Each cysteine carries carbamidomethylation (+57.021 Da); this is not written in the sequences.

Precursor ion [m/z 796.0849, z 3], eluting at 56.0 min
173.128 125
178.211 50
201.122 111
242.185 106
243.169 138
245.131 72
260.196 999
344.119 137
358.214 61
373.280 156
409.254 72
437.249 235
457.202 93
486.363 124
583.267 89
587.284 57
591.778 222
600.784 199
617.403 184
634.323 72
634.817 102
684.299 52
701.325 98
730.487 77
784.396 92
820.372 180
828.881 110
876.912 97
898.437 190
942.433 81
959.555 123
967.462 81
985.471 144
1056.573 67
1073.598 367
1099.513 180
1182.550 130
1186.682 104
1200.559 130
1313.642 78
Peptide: SIVHPSYNSNTLNNDIMLIKL
Estimated confidence: 99%
Modifications: none | Precursor mass error: -1.4 ppm | Intensity explained: 91% | Bonds covered: 14 of 20 | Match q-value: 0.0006 | Protein: Serine protease 1 (PRSS1, P00760) | Protein's organism: Bos taurus | Observed mass: 2385.233 Da | Termini: one end was not made by the enzyme | Order not fixed by the main ion series: S1-I2, V3-H4, P5-Y7, N14-D15, K20-L21
Annotation: a2 (173.128); b2 (201.122); y2-H2O (242.185); y2-NH3 (243.169); int IM (245.131); y2 (260.196); int NND (344.119); int IML (358.214); y3 (373.280); a4 (409.254); b4 (437.249); int LNND (457.202); y4 (486.363); b11-H2O++ (591.778); b11++ (600.784); y5 (617.403); y6 (730.487); b7 (784.396); b15-NH3++ (820.372); b15++ (828.881); b16-NH3++ (876.912); b8 (898.437); b17-NH3++ (942.433); y8 (959.555); b9-H2O (967.462); b9 (985.471); y9-NH3 (1056.573); y9 (1073.598); b10 (1099.513); b11-H2O (1182.550); y10 (1186.682); b11 (1200.559); b12 (1313.642)

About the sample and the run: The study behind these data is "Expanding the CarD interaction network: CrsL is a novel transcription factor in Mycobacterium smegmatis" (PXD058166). Sample from Mycolicibacterium smegmatis. Recorded for this sample: material: cells; genotype: CarD-FLAG; treatment: anhydrotetracycline induction; dose: 1 ng/mL anhydrotetracycline; time: stationary phase (24 h); medium: Middlebrook 7H9 with 0.2% glycerol and 0.05% Tween 80; extract: anti-FLAG immunoprecipitation eluate. The protease used was trypsin. Instrument: Orbitrap Fusion Lumos (fragmentation by HCD).